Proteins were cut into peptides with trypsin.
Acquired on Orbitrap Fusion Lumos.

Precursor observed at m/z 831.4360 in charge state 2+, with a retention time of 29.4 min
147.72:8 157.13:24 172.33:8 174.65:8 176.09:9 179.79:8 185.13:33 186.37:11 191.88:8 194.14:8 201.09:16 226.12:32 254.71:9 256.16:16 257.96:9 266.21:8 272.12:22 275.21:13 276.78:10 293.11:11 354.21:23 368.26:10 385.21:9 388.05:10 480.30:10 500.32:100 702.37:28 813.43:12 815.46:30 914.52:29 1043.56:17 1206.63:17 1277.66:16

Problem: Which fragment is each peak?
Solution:
- 500.32: y4
- 185.13: b2
- 226.12: internal-PQ
- 815.46: y7
- 914.52: y8
- 702.37: y6
- 157.13: a2
- 354.21: internal-PQK
- 272.12: internal-AAE
- 1043.56: y9
- 1206.63: y10
- 256.16: b3
- 201.09: internal-AE
- 1277.66: y11
- 275.21: y2
- 293.11: internal-YE
- 385.21: b4

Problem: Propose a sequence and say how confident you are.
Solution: LAAEAYEVLSDPQKK - 99%

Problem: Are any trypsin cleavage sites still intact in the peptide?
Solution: The peptide has 1, after K14.